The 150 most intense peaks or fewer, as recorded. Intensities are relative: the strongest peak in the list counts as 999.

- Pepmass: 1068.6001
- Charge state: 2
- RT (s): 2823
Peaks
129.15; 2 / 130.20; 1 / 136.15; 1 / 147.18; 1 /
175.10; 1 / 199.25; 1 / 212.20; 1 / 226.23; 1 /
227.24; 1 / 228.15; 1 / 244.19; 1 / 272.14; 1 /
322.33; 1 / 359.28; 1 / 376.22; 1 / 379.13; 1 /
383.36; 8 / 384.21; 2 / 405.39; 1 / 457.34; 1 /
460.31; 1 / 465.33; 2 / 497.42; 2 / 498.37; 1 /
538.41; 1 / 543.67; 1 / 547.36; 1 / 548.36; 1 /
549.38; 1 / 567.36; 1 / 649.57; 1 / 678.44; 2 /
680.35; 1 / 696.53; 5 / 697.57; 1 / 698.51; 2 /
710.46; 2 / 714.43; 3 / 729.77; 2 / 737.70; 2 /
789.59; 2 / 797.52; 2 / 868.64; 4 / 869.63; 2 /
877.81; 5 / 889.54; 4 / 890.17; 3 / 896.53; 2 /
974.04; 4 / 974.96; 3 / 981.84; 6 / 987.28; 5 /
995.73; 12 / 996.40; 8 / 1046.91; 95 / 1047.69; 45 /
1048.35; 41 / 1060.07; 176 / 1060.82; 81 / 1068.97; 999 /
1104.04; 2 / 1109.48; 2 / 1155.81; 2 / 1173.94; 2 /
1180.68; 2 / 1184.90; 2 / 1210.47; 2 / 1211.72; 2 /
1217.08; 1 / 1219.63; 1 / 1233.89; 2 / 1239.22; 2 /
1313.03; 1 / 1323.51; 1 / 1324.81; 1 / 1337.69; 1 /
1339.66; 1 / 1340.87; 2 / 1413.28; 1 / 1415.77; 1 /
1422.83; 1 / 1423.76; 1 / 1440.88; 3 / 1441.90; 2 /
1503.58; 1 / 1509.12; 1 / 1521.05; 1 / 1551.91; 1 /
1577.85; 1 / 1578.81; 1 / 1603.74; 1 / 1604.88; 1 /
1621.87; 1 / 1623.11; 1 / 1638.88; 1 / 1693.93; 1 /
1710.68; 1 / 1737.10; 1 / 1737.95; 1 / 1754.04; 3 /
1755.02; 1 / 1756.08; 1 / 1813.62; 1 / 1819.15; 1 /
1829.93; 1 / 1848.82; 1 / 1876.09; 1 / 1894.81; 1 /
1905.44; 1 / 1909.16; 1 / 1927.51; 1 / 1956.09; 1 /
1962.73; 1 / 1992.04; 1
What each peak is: 383.36 b3; 384.21 b3 M+1; 696.53 b6; 697.57 b6 M+1; 868.64 b8; 869.63 b8 M+1; 877.81 y15(2+); 889.54 b15(2+); 995.73 b17(2+); 1060.07 parent-H2O(2+)
Assignment: IIRPSETAGRYITYRLVQ
Certainty: 0.90
PTMs: none | Elemental formula: C96H158N28O27 | Monoisotopic mass: 2135.1851 Da | Intensity explained: 14% | Cleavages seen: 5 of 17 | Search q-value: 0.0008

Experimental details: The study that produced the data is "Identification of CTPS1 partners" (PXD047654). The sample was taken from Homo sapiens. Recorded for this sample: strain: HEK293T; material: cells; extract: GFP-Trap immunoprecipitate, on-bead tryptic digest. Digestion was done with trypsin. Mass spectrometer Orbitrap Fusion, fragmentation HCD. The fragment scans are low resolution (about ±0.5 m/z).